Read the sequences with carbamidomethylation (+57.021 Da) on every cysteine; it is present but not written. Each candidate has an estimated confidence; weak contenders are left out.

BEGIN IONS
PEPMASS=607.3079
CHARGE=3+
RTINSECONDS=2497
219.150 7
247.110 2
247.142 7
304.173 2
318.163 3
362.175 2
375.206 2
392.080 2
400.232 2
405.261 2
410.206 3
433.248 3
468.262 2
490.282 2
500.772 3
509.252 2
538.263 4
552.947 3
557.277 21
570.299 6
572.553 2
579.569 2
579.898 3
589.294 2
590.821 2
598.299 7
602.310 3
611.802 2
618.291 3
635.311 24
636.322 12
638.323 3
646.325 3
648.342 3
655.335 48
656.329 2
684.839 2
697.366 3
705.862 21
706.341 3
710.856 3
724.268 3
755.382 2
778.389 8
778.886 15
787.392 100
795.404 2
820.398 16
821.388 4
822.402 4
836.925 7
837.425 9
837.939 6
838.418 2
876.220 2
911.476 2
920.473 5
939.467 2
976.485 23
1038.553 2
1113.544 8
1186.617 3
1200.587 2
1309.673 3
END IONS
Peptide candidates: {"FVYTPVHGVGQPYAER": "99%"}
Modified residues: none
Elemental formula: C85H122N22O23
Calculated monoisotopic mass: 1818.9053 Da
Explained intensity: 75%
Bonds covered: 10 of 15
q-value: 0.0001
Peak annotations: 787.392: y14^2; 655.335: y12^2; 635.311: y5; 976.485: y9; 705.862: y13^2; 557.277: y10^2; 820.398: y7; 778.886: y14-NH3^2; 837.425: y15^2 isotope; 778.389: y14-H2O^2; 1113.544: y10; 598.299: y11-NH3^2; 219.150: a2; 836.925: y15^2; 247.142: b2; 538.263: y4; 1309.673: y12; 410.206: b3; 500.772: b9^2; 618.291: y5-NH3; 318.163: y5^2; 646.325: y12-H2O^2; 375.206: y3

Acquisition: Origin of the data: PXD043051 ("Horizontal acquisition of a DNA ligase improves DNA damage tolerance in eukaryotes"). The sample originates from Adineta vaga. Cleaved with trypsin. The experiment used timsTOF Pro as its mass spectrometer.